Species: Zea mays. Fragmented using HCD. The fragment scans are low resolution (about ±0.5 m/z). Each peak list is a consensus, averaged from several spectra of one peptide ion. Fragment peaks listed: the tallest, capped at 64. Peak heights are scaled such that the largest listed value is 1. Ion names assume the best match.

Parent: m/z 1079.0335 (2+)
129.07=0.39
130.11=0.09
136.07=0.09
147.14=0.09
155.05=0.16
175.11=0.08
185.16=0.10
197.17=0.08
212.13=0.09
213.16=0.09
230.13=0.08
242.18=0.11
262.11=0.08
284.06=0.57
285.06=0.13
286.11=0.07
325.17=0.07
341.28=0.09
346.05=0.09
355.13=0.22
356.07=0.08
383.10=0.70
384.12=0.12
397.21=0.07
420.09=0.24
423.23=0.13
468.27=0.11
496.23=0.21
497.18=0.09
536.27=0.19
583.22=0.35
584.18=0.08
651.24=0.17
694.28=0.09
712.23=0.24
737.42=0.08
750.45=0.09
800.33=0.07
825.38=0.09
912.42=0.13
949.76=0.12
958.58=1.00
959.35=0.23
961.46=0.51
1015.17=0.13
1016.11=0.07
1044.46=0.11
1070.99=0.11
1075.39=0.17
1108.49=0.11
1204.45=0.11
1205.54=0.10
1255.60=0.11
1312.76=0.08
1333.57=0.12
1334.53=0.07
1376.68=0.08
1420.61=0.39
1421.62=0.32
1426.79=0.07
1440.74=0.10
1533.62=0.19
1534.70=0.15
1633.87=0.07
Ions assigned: y1-H2O+ 129.07, Y immonium 136.07, y1+ 147.14, b2+ 242.18, y2+ 262.11, y3-NH3+ 346.05, y4+ 420.09, y5+ 583.22, y5+ isotope 584.18, y6-H2O+ 694.28, y6+ 712.23, b7+ 737.42, y7+ 825.38, y8+ 912.42, y17++ 958.58, y18++ 1015.17, precursor-NH3++ 1070.99, y9+ 1075.39, y10+ 1204.45, y10+ isotope 1205.54, y11+ 1333.57, y11+ isotope 1334.53, y12+ 1420.61, y12+ isotope 1421.62, y13+ 1533.62, y13+ isotope 1534.70
Peptide: KLPGEVISEEYSLEYGTDK (high, 99%)
Chemical formula: C96H149N21O35; Calculated monoisotopic mass: 2156.0525 Da; Cleavages seen: 14 of 18; Order not fixed by the main ion series: P3-V6, G16-T17